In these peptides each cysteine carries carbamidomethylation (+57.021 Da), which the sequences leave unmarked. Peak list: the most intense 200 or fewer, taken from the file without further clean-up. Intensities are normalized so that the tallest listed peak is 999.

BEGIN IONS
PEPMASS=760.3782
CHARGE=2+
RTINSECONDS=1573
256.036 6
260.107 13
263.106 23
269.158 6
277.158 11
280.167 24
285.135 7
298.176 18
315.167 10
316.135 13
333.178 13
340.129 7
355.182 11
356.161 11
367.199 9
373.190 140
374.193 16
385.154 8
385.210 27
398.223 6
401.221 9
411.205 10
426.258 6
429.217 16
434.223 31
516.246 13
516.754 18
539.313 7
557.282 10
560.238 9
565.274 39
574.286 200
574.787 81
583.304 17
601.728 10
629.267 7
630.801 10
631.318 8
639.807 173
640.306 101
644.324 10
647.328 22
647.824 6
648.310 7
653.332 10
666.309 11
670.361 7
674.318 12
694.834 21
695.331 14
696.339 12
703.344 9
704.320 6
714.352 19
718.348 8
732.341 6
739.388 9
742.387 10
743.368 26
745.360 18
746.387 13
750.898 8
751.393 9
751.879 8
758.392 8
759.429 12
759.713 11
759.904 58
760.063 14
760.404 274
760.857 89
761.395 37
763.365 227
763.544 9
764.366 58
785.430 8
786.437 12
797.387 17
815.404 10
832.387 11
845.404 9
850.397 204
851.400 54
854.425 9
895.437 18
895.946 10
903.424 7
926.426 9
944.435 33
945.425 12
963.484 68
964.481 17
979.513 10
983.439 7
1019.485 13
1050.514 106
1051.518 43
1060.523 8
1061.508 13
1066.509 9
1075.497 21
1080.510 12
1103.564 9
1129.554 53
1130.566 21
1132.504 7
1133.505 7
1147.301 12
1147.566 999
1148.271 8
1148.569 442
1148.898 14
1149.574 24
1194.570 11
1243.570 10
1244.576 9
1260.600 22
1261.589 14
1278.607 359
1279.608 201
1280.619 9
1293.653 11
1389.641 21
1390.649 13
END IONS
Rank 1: IQMPSLSPTMTEGK - confident, 99%
Modifications: none; Intensity explained: 76%; Backbone bonds with an ion: 9 of 13; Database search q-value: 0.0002; Protein's organism: Myxococcus xanthus; Measured neutral mass: 1518.742 Da
Ions assigned: internal QM (260.107), internal PSL-H2O (280.167), internal PSL (298.176), y3-H2O (315.167), internal MPS (316.135), y3 (333.178), b3-H2O (355.182), b3-NH3 (356.161), b3 (373.190), b3 M+1 (374.193), internal PSLS (385.210), internal MPSL (429.217), y4 (434.223), y10-H2O(2+) (516.754), internal PTMTE (560.238), y11(2+) (574.286), y11(2+) M+1 (574.787), internal PSLSPT (583.304), y12-H2O(2+) (630.801), y12(2+) (639.807), y12(2+) M+1 (640.306), b6-NH3 (653.332), y6 (666.309), b6 (670.361), y13-H2O(2+) (694.834), y13-H2O(2+) M+1 (695.331), b7-H2O (739.388), y7-H2O (745.360), y7 (763.365), y7 M+1 (764.366), y8-H2O (832.387), y8 (850.397), y8 M+1 (851.400), y9 (963.484), y9 M+1 (964.481), y10 (1050.514), y10 M+1 (1051.518), y11-H2O (1129.554), y11-H2O M+1 (1130.566), y11 (1147.566), y11 M+1 (1148.569), y11 M+2 (1149.574), y12-H2O (1260.600), y12 (1278.607), y12 M+1 (1279.608), y12 M+2 (1280.619), y13-NH3 (1389.641), y13-NH3 M+1 (1390.649)

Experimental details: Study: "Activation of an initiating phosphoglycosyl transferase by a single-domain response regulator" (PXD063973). Species sampled: Myxococcus xanthus DK 1622. Proteolysis was carried out with trypsin. For these measurements the instrument was Orbitrap Exploris 480 and fragmentation was done by HCD.